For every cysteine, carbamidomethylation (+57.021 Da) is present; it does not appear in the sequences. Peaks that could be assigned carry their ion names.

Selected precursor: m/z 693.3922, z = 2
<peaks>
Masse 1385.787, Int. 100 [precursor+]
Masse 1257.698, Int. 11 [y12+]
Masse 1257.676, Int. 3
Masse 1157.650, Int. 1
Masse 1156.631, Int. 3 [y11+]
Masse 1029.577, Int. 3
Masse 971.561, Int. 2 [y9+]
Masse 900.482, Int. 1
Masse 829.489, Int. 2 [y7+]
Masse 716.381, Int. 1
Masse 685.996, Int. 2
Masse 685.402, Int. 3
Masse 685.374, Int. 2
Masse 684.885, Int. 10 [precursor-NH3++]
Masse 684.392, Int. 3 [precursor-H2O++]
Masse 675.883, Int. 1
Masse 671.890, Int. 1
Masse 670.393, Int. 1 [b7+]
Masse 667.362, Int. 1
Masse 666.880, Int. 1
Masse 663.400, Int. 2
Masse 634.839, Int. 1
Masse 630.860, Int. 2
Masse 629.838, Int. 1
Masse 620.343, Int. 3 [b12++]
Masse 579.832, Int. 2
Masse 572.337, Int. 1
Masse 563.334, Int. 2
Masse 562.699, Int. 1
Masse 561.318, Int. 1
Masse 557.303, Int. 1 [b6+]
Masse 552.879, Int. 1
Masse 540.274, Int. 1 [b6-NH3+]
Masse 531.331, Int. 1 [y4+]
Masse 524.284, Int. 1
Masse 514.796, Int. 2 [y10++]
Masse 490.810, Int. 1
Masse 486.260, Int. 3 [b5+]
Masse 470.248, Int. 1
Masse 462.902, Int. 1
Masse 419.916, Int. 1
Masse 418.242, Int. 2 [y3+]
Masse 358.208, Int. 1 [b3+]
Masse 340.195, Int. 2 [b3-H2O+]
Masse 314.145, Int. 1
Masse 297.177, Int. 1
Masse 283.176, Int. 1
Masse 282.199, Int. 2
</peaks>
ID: KTQGAAINALRDK
Match probability: 99%
Chemical formula: C58H104N20O19
Bond coverage: 10 of 12
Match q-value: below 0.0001
Protein match: Phenylalanine--tRNA ligase alpha subunit (pheS, B8H307)
Measured neutral mass: 1384.770 Da

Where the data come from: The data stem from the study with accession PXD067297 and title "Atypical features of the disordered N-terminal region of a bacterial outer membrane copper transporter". Biological source: Caulobacter vibrioides NA1000. Digestion protease: trypsin. Source instrument: timsTOF Pro.